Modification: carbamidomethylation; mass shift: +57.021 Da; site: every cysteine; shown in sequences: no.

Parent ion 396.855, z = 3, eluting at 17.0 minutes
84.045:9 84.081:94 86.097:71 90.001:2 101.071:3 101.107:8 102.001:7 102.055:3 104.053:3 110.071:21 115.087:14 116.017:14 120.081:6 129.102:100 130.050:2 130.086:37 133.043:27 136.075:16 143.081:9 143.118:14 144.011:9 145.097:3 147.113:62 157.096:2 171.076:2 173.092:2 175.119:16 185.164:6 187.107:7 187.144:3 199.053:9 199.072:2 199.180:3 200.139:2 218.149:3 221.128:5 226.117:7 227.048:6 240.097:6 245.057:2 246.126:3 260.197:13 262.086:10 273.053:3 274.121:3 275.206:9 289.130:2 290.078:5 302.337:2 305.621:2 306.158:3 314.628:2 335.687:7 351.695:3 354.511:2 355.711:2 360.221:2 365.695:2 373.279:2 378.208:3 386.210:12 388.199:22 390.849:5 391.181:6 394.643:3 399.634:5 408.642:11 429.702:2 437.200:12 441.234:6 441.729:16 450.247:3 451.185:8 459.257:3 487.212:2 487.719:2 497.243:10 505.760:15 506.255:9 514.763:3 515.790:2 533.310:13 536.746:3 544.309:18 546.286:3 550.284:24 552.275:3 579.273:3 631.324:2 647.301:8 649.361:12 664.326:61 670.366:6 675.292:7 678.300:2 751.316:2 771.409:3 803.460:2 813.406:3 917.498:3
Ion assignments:
147.113 y1+ +K
260.197 y2+ +I
373.279 y3+ +I
187.144 y3++
533.310 y4+ +C
670.366 y5+ +H
335.687 y5++
771.409 y6+ +T
386.210 y6++
450.247 y7++ +Q
514.763 y8++ +E
290.078 b2+ +CE
408.642 b6++
129.102 y1-H2O+
130.086 y1-NH3+
441.234 y7-H2O++
441.729 y7-NH3++
505.760 y8-H2O++
506.255 y8-NH3++
399.634 b6-H2O++
133.043 a1+
262.086 a2+
390.849 precursor-H2O+++
391.181 precursor-NH3+++
84.045 imm. E-H2O
84.081 imm. K-NH3
86.097 imm. L/I
101.071 imm. Q
101.107 imm. K
102.055 imm. E
110.071 imm. H
Proposed sequence: CEQTHCIIK [very strong]
Chemical formula: C48H81N15O16S2
Cleavages seen: 8 of 8
Organism: Homo sapiens
Precursor neutral mass: 1187.543 Da
Residues the ladder does not order: none

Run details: Cleaved with trypsin.